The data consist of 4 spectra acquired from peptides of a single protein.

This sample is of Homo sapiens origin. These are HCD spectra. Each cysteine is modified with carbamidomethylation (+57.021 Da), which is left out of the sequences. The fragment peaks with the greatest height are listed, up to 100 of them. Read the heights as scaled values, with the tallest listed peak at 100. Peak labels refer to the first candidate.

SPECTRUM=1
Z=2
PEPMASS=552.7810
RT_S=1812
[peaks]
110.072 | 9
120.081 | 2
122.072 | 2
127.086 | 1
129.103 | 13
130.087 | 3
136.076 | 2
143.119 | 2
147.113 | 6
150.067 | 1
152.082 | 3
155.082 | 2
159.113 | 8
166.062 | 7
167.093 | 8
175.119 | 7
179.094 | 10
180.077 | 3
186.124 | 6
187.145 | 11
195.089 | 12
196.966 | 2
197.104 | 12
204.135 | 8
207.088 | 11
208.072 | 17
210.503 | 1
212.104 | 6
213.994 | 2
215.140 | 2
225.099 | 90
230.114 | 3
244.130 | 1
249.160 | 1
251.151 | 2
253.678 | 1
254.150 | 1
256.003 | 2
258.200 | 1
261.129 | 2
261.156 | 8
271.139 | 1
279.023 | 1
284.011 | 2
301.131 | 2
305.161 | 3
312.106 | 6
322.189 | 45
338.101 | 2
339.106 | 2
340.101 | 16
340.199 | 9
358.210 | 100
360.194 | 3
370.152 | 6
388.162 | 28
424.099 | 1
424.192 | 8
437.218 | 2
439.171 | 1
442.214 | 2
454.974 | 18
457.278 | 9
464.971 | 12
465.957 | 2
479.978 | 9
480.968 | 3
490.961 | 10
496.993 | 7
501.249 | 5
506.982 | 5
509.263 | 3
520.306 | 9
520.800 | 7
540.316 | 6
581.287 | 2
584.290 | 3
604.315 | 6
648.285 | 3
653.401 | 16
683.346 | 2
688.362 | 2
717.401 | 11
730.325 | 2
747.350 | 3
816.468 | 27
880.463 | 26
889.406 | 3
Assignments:
mz,ion
147.113,y1
204.135,y2
261.156,y3
358.210,y4
457.278,y5
604.315,y6
717.401,y7
880.463,y8
509.263,y9²⁺
225.099,b2
388.162,b3
501.249,b4
648.285,b5
747.350,b6
129.103,y1-H2O
130.087,y1-NH3
186.124,y2-H2O
244.130,y3-NH3
340.199,y4-H2O
540.316,y6-CH4SO
653.401,y7-CH4SO
816.468,y8-CH4SO
207.088,b2-H2O
370.152,b3-H2O
442.214,b8-H2O²⁺
197.104,a2
127.086,int PG-CO
155.082,int PG
212.104,int PGG
254.150,int VPG
261.129,int LM(+15.99)
301.131,int HY
360.194,int LM(+15.99)V
424.192,int YLM(+15.99)
110.072,Imm-H
136.076,Imm-Y
Peptide matches:
1) SHYLM(+15.99)VPGGK | 99%

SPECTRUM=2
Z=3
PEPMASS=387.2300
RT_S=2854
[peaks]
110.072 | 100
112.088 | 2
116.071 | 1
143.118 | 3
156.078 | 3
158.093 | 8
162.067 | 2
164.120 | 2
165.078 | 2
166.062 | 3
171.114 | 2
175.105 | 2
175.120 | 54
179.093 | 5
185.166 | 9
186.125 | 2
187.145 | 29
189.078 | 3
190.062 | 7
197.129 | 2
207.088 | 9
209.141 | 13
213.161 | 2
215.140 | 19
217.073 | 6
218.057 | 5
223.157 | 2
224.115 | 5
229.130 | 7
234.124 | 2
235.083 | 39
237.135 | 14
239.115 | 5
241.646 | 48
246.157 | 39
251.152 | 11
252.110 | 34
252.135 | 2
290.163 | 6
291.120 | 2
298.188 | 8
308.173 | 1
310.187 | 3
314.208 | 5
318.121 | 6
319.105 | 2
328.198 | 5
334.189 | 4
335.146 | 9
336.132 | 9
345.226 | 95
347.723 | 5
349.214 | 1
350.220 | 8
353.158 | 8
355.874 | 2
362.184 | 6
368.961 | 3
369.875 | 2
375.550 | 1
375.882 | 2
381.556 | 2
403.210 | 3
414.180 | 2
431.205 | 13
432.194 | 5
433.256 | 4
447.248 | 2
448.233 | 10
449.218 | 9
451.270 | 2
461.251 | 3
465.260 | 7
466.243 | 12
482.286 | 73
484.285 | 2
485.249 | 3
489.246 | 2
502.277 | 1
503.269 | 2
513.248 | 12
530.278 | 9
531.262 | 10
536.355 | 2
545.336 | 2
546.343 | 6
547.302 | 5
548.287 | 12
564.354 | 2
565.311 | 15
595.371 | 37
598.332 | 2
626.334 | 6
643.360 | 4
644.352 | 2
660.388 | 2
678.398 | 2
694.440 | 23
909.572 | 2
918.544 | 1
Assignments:
mz,ion
175.120,y1
246.157,y2
345.226,y3
482.286,y4
241.646,y4²⁺
595.371,y5
298.188,y5²⁺
694.440,y6
347.723,y6²⁺
349.214,y9³⁺
252.110,b2
353.158,b3
466.243,b4
565.311,b5
678.398,b6
158.093,y1-NH3
229.130,y2-NH3
328.198,y3-NH3
465.260,y4-NH3
235.083,b2-NH3
335.146,b3-H2O
336.132,b3-NH3
448.233,b4-H2O
449.218,b4-NH3
547.302,b5-H2O
548.287,b5-NH3
660.388,b6-H2O
224.115,a2
381.556,p-NH3³⁺
143.118,int VA-CO
171.114,int VA
185.166,int LV-CO
187.145,int TL-CO
197.129,int TL-H2O
209.141,int HV-CO
213.161,int LV
215.140,int TL
223.157,int LH-CO
237.135,int HV
239.115,int HT
251.152,int LH
308.173,int HVA
314.208,int TLV
350.220,int VLH
451.270,int HTLV
110.072,Imm-H
112.088,Imm-R-NH3
Peptide matches:
1) NHTLVLHVAR | 99%

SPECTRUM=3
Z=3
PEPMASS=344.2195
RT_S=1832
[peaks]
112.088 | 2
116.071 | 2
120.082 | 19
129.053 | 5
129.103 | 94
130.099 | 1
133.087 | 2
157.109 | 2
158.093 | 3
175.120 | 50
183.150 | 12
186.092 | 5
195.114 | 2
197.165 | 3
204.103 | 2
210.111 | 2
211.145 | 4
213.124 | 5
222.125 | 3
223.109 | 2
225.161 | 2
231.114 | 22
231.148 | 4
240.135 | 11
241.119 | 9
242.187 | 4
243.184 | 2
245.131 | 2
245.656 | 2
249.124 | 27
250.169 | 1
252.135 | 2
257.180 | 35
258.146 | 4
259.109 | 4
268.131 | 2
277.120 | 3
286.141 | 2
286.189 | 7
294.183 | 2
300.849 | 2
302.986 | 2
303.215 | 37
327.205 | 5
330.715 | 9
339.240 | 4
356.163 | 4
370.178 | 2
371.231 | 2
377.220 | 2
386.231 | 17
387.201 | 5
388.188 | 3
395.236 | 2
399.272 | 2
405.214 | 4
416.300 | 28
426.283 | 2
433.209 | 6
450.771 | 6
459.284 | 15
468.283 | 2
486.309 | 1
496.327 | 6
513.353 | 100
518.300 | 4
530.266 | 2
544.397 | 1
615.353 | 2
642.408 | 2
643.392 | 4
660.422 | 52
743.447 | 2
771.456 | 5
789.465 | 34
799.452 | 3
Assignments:
mz,ion
175.120,y1
303.215,y2
416.300,y3
513.353,y4
257.180,y4²⁺
660.422,y5
330.715,y5²⁺
789.465,y6
395.236,y6²⁺
459.284,y7²⁺
242.187,b2
371.231,b3
518.300,b4
615.353,b5
157.109,y1-H2O
158.093,y1-NH3
286.189,y2-NH3
399.272,y3-NH3
496.327,y4-NH3
643.392,y5-NH3
771.456,y6-H2O
386.231,y6-H2O²⁺
450.771,y7-NH3²⁺
225.161,b2-NH3
183.150,int PI-CO
211.145,int PI
240.135,int KE-H2O
245.131,int FP
249.124,int EF-CO
258.146,int KE
259.109,int EF-H2O
277.120,int EF
339.240,int PIK
387.201,int KEF-H2O
405.214,int KEF
486.309,int FPIK
112.088,Imm-R-NH3
120.082,Imm-F
Peptide matches:
1) LKEFPIKR | 99%

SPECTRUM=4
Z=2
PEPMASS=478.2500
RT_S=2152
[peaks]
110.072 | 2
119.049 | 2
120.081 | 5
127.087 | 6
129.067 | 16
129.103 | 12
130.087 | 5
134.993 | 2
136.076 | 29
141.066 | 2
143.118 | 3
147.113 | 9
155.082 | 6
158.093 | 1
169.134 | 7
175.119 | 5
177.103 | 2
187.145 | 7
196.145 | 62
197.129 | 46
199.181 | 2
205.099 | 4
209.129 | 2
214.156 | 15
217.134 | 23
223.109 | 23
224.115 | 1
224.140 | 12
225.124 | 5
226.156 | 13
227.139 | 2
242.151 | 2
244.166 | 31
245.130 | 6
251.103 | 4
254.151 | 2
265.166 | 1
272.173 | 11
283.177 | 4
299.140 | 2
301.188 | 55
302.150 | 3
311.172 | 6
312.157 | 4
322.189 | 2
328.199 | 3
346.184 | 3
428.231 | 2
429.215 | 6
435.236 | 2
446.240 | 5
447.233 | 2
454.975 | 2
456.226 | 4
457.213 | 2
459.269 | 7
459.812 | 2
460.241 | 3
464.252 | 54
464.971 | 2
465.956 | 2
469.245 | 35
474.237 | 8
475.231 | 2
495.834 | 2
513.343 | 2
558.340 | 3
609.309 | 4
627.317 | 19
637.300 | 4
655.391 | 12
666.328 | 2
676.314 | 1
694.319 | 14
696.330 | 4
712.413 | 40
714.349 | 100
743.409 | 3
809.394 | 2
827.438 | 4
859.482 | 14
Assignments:
mz,ion
147.113,y1
244.166,y2
301.188,y3
464.252,y4
627.317,y5
714.349,y6
827.438,y7
242.151,b2
809.394,b7
129.103,y1-H2O
130.087,y1-NH3
226.156,y2-H2O
227.139,y2-NH3
283.177,y3-H2O
446.240,y4-H2O
224.115,y4-NH3²⁺
224.140,b2-H2O
225.124,b2-NH3
311.172,b3-H2O
312.157,b3-NH3
474.237,b4-H2O
637.300,b5-H2O
694.319,b6-H2O
214.156,a2
469.245,p-H2O²⁺
127.087,int GP-CO
155.082,int GP
223.109,int SY-CO
251.103,int SY
136.076,Imm-Y
Peptide matches:
1) QISYYGPK | 99%
Probably co-isolated: PFGPVINGR/2 at m/z 478.77, with y1 175.119, b2 245.130, b3 302.150, y3 346.184, y4 459.269, y5 558.340, y6 655.391, y7 712.413, y8 859.482

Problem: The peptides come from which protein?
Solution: Protein-arginine deiminase type-4 (PADI4, Q9UM07).

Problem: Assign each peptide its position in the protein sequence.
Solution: QISYYGPK (93-100), NHTLVLHVAR (196-205), SHYLMVPGGK (235-244), LKEFPIKR (376-383).

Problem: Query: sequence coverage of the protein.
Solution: The sequence coverage is 36 of 663 residues, equal to 5%.